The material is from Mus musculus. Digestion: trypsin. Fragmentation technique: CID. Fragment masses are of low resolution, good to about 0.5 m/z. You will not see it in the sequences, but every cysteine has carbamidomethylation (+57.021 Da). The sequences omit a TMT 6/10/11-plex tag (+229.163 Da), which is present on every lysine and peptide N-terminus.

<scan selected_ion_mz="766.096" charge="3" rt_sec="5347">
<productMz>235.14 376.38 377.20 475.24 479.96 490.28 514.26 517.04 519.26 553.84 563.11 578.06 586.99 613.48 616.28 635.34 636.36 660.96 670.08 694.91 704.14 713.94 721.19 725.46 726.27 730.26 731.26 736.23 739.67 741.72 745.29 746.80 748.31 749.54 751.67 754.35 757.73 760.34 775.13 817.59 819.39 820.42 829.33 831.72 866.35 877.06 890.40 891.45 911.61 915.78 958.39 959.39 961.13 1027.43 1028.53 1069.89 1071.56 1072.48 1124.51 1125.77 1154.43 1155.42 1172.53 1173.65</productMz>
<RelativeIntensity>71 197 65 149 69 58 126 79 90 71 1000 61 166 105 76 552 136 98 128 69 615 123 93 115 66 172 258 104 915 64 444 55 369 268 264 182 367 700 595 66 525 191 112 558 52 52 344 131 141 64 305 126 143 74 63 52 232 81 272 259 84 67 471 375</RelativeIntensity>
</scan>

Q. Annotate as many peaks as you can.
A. y2 +VK 475.24 | y4 +IC 748.31 | y5 +A 819.39 | y6 +A 890.40 | y7 +H 1027.43 | y7++ 514.26 | y8 +P 1124.51 | y8++ 563.11 | y9++ +T 613.48 | y10++ +L 670.08 | b4 616.28 | b5 +N 730.26 | b6 +V 829.33 | b7 +E 958.39 | b8 +L 1071.56 | b9 +T 1172.53 | b9++ 586.99 | b11++ +PH 704.14 | b12++ +A 739.67 | b13++ +A 775.13 | b14++ +I 831.72 | b15++ +C 911.61 | b16++ +V 961.13 | y8-H2O++ 553.84 | y11-H2O++ 725.46 | b11-H2O++ 694.91 | y3 or b10++ 635.34 | y10-H2O++ or y16+++ 660.96 | y4-NH3 or b12-NH3++ 731.26 | parent-H2O+++ 760.34 | y5 M+1 820.42 | y6 M+1 891.45 | b7 M+1 959.39 | b8 M+1 1072.48 | b9 M+1 1173.65

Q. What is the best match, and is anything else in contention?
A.
#1 SGLENVELTPHAAICVK (near certain)

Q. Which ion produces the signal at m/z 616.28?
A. m/z 616.28 represents b4, namely the first 4 residues (SGLE), charge 1+.

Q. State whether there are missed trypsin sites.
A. Zero.